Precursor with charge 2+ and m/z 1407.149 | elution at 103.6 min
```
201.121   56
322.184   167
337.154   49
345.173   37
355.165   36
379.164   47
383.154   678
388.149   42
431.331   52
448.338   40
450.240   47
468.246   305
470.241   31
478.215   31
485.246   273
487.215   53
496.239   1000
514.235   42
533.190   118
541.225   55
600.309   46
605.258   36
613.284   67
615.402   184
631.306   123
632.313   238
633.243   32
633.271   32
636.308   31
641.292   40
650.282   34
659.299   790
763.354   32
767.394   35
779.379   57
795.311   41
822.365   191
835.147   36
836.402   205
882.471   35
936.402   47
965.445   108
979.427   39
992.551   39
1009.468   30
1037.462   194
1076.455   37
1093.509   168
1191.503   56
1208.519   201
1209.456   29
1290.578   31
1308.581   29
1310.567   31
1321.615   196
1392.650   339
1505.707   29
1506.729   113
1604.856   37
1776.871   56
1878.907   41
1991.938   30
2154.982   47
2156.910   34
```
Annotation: 322.184 [y2+] | 383.154 [b4+] | 468.246 [a5+] | 485.246 [y3+] | 496.239 [b5+] | 631.306 [a6+] | 632.313 [y4+] | 641.292 [b6-H2O+] | 659.299 [b6+] | 779.379 [y5+] | 822.365 [b7+] | 836.402 [y6+] | 936.402 [b8+] | 965.445 [y7+] | 1037.462 [b9+] | 1076.455 [b10-H2O+] | 1093.509 [y8+] | 1191.503 [b11-H2O+] | 1208.519 [y9+] | 1290.578 [b12-H2O+] | 1308.581 [b12+] | 1321.615 [y10+] | 1392.650 [y11+] | 1505.707 [y12+] | 1776.871 [y15+] | 1991.938 [y17+] | 2154.982 [y18+]
Interpretation: (pyro)-QVGDLYYNTGDVLALDQEGFFYFR
Confidence in the match: 99%
Mods: cyclisation to pyroglutamate on the N-terminus | Molecular formula: C132H181N29O40 | Share of listed intensity explained: 76% | Protein's organism: Rattus norvegicus | Precursor neutral mass: 2812.283 Da | Order taken from the database: Q1-D4, G10-V12, F23-R24

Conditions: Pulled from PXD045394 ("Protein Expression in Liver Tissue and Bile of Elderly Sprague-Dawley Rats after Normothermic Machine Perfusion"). Taxon: Rattus norvegicus. Experimental condition: strain: Sprague-Dawley; material: liver tissue. The protease used was trypsin. The experiment used impact II as its mass spectrometer.